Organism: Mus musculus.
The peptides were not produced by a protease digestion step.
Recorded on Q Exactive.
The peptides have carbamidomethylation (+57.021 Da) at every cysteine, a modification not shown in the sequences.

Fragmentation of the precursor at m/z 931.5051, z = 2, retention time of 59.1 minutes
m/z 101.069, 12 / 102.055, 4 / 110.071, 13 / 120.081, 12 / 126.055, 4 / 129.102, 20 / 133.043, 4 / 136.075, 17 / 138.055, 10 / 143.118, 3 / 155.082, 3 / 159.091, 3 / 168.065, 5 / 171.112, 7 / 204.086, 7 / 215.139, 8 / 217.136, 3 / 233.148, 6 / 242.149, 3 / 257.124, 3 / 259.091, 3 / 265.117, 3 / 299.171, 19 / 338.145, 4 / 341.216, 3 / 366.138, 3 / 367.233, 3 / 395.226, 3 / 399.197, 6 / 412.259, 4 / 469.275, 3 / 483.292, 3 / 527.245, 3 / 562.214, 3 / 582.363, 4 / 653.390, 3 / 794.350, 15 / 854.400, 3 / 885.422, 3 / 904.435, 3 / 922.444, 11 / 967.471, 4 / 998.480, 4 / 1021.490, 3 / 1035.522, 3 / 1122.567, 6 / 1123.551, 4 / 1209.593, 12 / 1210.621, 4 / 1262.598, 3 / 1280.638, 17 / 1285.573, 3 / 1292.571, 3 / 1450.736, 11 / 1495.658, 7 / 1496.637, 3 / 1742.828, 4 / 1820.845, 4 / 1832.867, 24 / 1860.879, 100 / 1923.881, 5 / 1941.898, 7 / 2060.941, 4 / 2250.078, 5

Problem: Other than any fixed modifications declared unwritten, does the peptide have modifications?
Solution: No modification to report.

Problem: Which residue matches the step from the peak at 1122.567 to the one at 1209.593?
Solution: The residue mass of serine (S) is 87.032, which matches the gap of 87.026.

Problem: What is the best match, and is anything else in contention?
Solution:
#1 VAQLGLASSLKPDGEYTL [high]

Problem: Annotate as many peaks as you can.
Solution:
- 102.055: imm(E)
- 136.075: imm(Y)
- 143.118: a2
- 171.112: b2
- 215.139: y2-H2O
- 233.148: y2
- 242.149: int GLA
- 299.171: b3
- 395.226: b4-NH3
- 412.259: b4
- 469.275: b5
- 562.214: int PDGEY
- 582.363: b6
- 653.390: b7
- 794.350: y7
- 904.435: y8-H2O
- 922.444: y8
- 1035.522: y9
- 1122.567: y10
- 1209.593: y11
- 1280.638: y12
- 1450.736: y14

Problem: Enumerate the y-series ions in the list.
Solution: y2, y7, y8, y9, y10, y11, y12 and y14.

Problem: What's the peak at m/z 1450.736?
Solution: The annotation at m/z 1450.736 is y14, which stands for the last 14 residues (GLASSLKPDGEYTL), charge 1+.

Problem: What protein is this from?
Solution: Periostin (Postn, Q62009), residues 390 to 407.

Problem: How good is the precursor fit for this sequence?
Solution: By calculation the m/z is 931.4989, which means an error of +6.6 ppm.